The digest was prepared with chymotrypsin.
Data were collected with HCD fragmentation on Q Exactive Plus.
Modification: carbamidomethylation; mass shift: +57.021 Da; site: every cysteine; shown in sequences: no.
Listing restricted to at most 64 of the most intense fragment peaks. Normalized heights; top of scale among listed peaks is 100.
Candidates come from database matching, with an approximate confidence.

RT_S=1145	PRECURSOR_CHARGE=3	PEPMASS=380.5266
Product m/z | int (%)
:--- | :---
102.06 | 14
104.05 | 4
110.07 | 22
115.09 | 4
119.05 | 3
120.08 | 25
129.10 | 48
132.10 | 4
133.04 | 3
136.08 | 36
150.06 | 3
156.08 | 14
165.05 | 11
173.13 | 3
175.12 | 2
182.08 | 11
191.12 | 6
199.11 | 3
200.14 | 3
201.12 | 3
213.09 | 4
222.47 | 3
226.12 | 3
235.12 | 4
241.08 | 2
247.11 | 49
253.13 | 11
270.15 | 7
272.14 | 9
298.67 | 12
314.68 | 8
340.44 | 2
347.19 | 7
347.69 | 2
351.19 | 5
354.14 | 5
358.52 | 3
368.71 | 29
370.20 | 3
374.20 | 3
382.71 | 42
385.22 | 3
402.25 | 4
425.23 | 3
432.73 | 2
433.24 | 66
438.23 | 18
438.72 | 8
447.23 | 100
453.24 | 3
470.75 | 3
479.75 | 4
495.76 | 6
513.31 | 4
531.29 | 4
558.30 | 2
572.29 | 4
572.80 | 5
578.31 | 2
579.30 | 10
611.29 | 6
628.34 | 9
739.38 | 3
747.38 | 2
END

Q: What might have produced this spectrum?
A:
1. RRPEGPAEPM - 0.99

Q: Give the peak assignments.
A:
immonium E 102.06
immonium M 104.05
y1 150.06
internal GPA 226.12
y2 247.11
b4++ 270.15
b5++ 298.67
b6++ 347.19
b7-NH3++ 374.20
b7++ 382.71
b8-H2O++ 438.23
b8-NH3++ 438.72
b8++ 447.23
b9++ 495.76
b5-NH3 579.30
b7-NH3 747.38

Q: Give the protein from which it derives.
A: Protein-tyrosine kinase 2-beta (PTK2B, Q14289), residues 17 to 26.